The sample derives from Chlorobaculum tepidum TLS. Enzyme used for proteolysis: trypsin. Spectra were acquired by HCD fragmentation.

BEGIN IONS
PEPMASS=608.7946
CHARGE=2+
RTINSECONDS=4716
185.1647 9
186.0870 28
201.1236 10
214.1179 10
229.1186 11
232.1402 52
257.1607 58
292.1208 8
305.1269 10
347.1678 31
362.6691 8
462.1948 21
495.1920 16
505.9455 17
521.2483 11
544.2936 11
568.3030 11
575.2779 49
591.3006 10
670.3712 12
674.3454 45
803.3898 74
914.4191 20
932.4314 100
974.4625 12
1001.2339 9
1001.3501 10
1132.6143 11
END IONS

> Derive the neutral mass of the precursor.
The expression (m/z − 1.00728) × 2 evaluates to 1215.575 Da.

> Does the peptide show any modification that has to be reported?
No, none to report.

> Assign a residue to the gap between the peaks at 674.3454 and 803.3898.
A gap of 129.0444 fits glutamate (E), residue mass 129.0426.

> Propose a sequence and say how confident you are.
{"AGGVEEVIDDGR": "99%"}

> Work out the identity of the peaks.
232.1402 y2 | 347.1678 y3 | 462.1948 y4 | 575.2779 y5 | 674.3454 y6 | 803.3898 y7 | 932.4314 y8 | 186.0870 b3 | 914.4191 y8-H2O | 201.1236 VE-CO internal | 214.1179 GGV internal | 229.1186 VE internal

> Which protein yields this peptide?
Glycosyl transferase (CT0226, Q8KFU5), residues 262 to 273.

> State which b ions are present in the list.
b3.

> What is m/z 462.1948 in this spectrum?
The ion y4 gives the peak at m/z 462.1948; it corresponds to the last 4 residues (DDGR), charge 1+.

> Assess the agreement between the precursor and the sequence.
Against the calculated m/z of 608.7938, the error is +1.2 ppm.